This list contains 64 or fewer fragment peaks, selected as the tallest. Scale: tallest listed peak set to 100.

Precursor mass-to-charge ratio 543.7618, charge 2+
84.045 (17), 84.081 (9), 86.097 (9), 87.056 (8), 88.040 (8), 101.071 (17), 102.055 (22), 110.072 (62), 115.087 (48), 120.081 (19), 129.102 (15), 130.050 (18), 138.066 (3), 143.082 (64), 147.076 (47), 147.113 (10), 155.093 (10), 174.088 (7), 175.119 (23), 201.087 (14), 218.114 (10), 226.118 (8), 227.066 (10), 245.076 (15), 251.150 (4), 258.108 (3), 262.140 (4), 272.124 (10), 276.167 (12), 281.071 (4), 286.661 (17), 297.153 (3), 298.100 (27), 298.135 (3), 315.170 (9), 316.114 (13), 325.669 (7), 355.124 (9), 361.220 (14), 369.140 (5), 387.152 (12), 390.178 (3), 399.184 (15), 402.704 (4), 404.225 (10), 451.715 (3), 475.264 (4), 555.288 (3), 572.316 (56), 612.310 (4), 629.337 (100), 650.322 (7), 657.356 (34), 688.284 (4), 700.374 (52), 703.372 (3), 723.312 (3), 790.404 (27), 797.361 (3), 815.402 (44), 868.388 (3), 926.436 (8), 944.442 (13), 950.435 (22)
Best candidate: AAEDAGPAQTR
Certainty: 99%
Other candidates: none
Precursor mass error: -1.0 ppm
Explained intensity: 59%
Backbone bonds with an ion: 9 of 10
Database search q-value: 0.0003
From protein: RRM domain-containing protein (Hnrnpll, Q3UXJ3)
Protein positions: 55-65
Protein's organism: Mus musculus
Order not fixed by the main ion series: none
Interpreted peaks:
84.045: immonium E-H2O
88.040: immonium D
101.071: immonium Q
102.055: immonium E
115.087: a(2)
143.082: b(2)
175.119: y(1)
201.087: internal AE
226.118: internal AGP
227.066: internal ED-H2O
245.076: internal ED
272.124: b(3)
276.167: y(2)
286.661: y(5)²⁺
297.153: internal PAQ
315.170: y(6)²⁺
316.114: internal AED
369.140: b(4)-H2O
387.152: b(4)
404.225: y(3)
475.264: y(4)
555.288: y(5)-NH3
572.316: y(5)
612.310: y(6)-NH3
629.337: y(6)
700.374: y(7)
815.402: y(8)
926.436: y(9)-H2O
944.442: y(9)
Likely also present: HC(cam)SQVDSVR, 2+, precursor 544.25. Ions: y(3) 361.220, y(6) 703.372, y(7) 790.404, y(8) 950.435

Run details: The sample under study is from Mus musculus. Sample conditions: strain: Pkd1 flox/flox; Pax8rtTA; TetOCre; material: primary kidney cell culture; extract: anti-Anks3 immunoprecipitate, 75 kDa gel band. The peptides come from proteins digested with trypsin. The instrument used was Q Exactive Plus.